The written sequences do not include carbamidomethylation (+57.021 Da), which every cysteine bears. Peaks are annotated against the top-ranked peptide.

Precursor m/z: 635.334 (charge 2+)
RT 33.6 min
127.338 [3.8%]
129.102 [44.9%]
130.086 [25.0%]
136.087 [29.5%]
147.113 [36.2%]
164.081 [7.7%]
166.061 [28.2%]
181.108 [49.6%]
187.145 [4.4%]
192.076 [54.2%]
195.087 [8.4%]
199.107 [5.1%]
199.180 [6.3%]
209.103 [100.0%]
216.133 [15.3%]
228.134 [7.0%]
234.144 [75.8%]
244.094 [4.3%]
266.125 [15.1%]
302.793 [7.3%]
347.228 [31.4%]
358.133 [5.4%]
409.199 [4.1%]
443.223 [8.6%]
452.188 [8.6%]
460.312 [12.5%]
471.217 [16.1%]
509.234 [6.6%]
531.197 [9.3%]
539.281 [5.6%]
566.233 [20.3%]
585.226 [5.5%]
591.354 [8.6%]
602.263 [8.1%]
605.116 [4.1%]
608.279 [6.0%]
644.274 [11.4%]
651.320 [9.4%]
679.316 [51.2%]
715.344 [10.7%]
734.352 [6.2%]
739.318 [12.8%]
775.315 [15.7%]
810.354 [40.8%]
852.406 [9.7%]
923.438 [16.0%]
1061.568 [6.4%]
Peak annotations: 147.113: y1, 234.144: y2, 347.228: y3, 460.312: y4, 591.354: y5, 1061.568: y10, 209.103: b2, 266.125: b3, 452.188: b5, 566.233: b6, 679.316: b7, 810.354: b8, 923.438: b9, 129.102: y1-H2O, 130.086: y1-NH3, 216.133: y2-H2O, 181.108: a2, 651.320: a7, 195.087: internal-HG, 228.134: internal-NI, 244.094: internal-EN, 358.133: internal-GGEN
Top hit: AHGGENIMIISK (99%)
Modifications: none
Formula: C54H92N16O17S
Calculated monoisotopic mass: 1268.6547 Da
Bond coverage: 9 of 11
Taxon: Proteus mirabilis
Observed mass: 1268.653 Da
Residues the ladder does not order: A1-H2, G4-E5

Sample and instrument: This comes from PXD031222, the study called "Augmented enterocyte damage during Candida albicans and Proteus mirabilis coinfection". Organisms in this study: Candida albicans and Proteus mirabilis HI4320. Sample conditions: strain: HI4320; medium: KBM cell culture medium; treatment: none (unconditioned medium); time: 5 h. Enzymatic digestion was performed using trypsin. What were the spectra measured on? Q Exactive HF.